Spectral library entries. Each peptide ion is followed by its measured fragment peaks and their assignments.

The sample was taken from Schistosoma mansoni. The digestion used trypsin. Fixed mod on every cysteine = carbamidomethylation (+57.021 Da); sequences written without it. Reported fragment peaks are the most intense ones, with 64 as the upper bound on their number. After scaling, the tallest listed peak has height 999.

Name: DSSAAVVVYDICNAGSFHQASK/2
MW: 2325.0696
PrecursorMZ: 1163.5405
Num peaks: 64
175.119 245
183.149 79
186.076 67
199.144 81 internal VV
201.123 71
203.066 76 b2+
204.087 339
211.144 118
212.103 76
227.176 70
228.098 114
242.151 74 internal AAV
258.143 73
270.181 92 internal AVV
272.087 267 b3-H2O+
288.202 70
299.136 68
327.128 87
329.182 69 internal SAAV
343.124 377 b4-H2O+
361.136 171 b4+
396.153 74
414.160 323 b5-H2O+
416.215 282 y4-NH3+
432.171 999 b5+
433.237 69 y4+
446.271 189
459.219 96
469.281 75
480.249 67
486.223 68
500.227 82 internal SFHQ
513.230 324 b6-H2O+
531.239 592 b6+
539.285 69
561.300 174
570.301 339 y5+
630.308 284 b7+
676.327 147
690.320 70
840.386 83 y15-NH3++
861.419 168 y8+
932.461 134 y9+
1046.511 118 y10+
1047.497 86
1075.538 79
1165.606 423
1206.547 231 y11+
1243.588 71
1277.628 110
1295.562 81
1319.603 165 y12+
1321.626 105
1388.644 79
1405.678 154
1435.654 313
1438.672 77
1575.751 107
1581.691 99
1597.715 297 y14+
1680.767 90
1697.765 602
1793.854 106
1796.845 398
Confidence: near certain, 99%

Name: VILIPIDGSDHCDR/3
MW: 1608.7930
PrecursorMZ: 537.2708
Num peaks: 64
120.081 999
129.102 51
130.065 17
132.081 33
136.076 41
155.093 68
159.092 251
162.091 75
166.061 55
175.119 170 y1+
183.113 30
183.150 267
185.165 314 a2+
199.679 38
201.123 243
207.113 256
211.144 73
213.160 259 b2+
215.140 17
217.083 18
217.097 41
227.175 35
229.118 100
235.119 281
246.157 29
288.203 157
298.097 137
298.117 22
326.171 52 internal PID
326.245 50 b3+
395.150 69 y6++
397.353 113
417.245 26
421.199 33
450.177 28 y3+
460.287 25
504.276 116
547.320 52
549.773 49
586.243 24 y10++
587.235 128 y4+
604.342 280
613.340 31
617.363 57
691.373 519
702.267 26 y5+
704.393 61
789.292 30 y6+
801.446 782
838.440 457
846.314 183 y7+
907.460 31
925.473 308
943.340 19 y8-H2O+
943.475 17
961.341 373 y8+
961.476 488
997.364 17
1074.426 84 y9+
1098.537 108
1171.481 102 y10+
1195.588 49
1613.779 35
1613.998 24
Confidence: near certain, 99%

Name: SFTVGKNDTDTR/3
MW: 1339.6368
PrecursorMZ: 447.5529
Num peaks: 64
101.071 50
112.087 34 immonium R-NH3
116.071 20
120.081 406 immonium F
129.103 399 internal VG-CO
130.087 40
136.076 46
139.087 44
144.081 34
147.113 55
149.023 20
156.077 64
157.061 24
157.097 127 internal VG
162.092 91
167.056 51
167.082 60
173.129 406 internal TV-CO
174.088 45
175.119 327 y1+
183.113 40 internal TV-H2O
185.093 113
186.124 193 internal GK
201.123 54 internal TV
202.083 60
207.113 999 a2+
223.064 19
224.103 19
225.044 19
228.134 19
235.108 122 b2+
254.113 60
256.129 19
276.167 823 y2+
290.147 46
303.526 23
359.028 102
361.026 313
391.195 46 y3+
394.663 26
394.709 36
394.736 23
415.193 25 internal GKND
420.189 20
437.214 220
492.241 107 b5+
508.251 463
567.324 22
577.275 85
595.284 884
605.269 122
607.267 130 y5+
630.342 31
631.269 72
692.335 782
704.284 36 y6-NH3+
721.310 386 y6+
761.358 95
765.374 24
780.435 22
831.381 26
849.409 23 b8+
906.427 464 y8+
1129.499 19
Confidence: near certain, 99%